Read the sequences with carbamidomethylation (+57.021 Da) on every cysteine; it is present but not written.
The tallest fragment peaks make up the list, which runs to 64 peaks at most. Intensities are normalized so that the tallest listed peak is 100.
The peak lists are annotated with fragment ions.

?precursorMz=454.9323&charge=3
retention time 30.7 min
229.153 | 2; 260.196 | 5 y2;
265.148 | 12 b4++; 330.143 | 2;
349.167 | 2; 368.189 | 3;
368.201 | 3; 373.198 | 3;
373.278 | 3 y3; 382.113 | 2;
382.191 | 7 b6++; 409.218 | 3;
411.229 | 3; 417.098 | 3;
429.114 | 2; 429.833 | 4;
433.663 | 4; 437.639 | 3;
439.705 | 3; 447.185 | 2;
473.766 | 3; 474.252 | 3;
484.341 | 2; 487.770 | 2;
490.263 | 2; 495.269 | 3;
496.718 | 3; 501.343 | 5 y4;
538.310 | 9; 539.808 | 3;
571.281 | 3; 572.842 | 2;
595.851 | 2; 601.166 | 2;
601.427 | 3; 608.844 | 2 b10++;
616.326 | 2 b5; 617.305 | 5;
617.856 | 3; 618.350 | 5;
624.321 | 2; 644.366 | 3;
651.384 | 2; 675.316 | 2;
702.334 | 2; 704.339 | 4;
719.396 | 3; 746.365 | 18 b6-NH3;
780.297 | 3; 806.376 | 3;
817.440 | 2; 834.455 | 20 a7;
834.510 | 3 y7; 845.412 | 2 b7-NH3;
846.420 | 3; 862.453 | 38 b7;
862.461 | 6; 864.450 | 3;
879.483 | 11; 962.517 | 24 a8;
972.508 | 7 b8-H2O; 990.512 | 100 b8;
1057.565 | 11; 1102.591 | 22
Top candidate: RRTDSFVQILK
ID confidence: almost certain
Modified residues: none | Chemical formula: C60H103N19O17 | Calculated monoisotopic mass: 1361.7779 Da | Precursor error: -2.1 ppm | Species: Caulobacter vibrioides | Residues whose order the peaks leave open: R1-D4

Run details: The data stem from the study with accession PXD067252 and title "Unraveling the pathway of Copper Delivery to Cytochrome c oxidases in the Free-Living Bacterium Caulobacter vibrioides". organism=Caulobacter vibrioides NA1000. Conditions of this sample: strain: NA1000; material: whole cells. Protein cleavage by trypsin. The instrument was timsTOF Pro.